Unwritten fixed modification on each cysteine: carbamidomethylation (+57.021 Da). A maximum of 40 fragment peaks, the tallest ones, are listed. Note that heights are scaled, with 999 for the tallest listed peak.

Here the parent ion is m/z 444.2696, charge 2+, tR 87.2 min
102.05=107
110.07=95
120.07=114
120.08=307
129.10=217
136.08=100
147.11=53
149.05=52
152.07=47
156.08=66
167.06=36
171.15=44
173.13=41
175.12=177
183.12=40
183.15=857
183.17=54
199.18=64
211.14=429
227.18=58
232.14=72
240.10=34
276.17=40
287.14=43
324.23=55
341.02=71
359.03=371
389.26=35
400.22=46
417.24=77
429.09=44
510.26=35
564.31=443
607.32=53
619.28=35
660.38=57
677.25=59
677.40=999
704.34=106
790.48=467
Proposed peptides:
1) PLLFLER | secure
Mods: none | Molecular formula: C43H70N10O10 | Calculated mass: 886.5276 Da | Precursor error: -3.4 ppm | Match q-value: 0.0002 | Taxon: Cricetulus griseus | Neutral mass: 886.525 Da | Order not fixed by the main ion series: L5-E6
Assignments:
  102.05 E immonium
  120.08 F immonium
  175.12 y1+
  183.15 a2+
  199.18 int. LL-CO
  211.14 b2+
  227.18 int. LL
  287.14 y2-NH3+
  324.23 b3+
  400.22 y3-NH3+
  417.24 y3+
  564.31 y4+
  677.40 y5+
  790.48 y6+

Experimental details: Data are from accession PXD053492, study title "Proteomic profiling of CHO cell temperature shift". This one is from Cricetulus griseus. Enzyme used for proteolysis: trypsin. The instrument was Orbitrap Eclipse, and the fragmentation method was HCD.